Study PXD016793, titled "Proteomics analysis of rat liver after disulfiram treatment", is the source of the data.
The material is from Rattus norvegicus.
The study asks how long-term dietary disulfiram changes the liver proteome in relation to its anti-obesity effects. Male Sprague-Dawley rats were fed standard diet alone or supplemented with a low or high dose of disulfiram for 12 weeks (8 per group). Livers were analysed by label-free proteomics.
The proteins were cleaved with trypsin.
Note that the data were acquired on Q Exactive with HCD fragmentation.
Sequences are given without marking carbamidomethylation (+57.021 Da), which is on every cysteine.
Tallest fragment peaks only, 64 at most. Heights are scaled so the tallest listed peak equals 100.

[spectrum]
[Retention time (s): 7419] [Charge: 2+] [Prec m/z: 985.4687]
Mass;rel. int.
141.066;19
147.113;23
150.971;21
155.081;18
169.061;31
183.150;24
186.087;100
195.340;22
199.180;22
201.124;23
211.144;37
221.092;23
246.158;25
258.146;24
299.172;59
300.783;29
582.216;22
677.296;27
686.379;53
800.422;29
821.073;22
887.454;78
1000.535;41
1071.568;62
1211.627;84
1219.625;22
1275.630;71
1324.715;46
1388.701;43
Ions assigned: y2 = 246.158, y6 = 686.379, y7 = 800.422, y8 = 887.454, y9 = 1000.535, y10 = 1071.568, y12 = 1275.630, y13 = 1388.701, b2 = 221.092, b5 = 582.216, y12-64 = 1211.627, y13-64 = 1324.715, b6-18 = 677.296, int PL-28 = 183.150, int LS = 201.124, int PL = 211.144
Peptide: YGMTEIGM(ox)ALSNPLTEAR
Chance of being right: 0.99
Other possibilities: -
Molecular formula: C83H136N22O29S2
Mass error: -2.9 ppm
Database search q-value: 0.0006
Observed mass: 1968.923 Da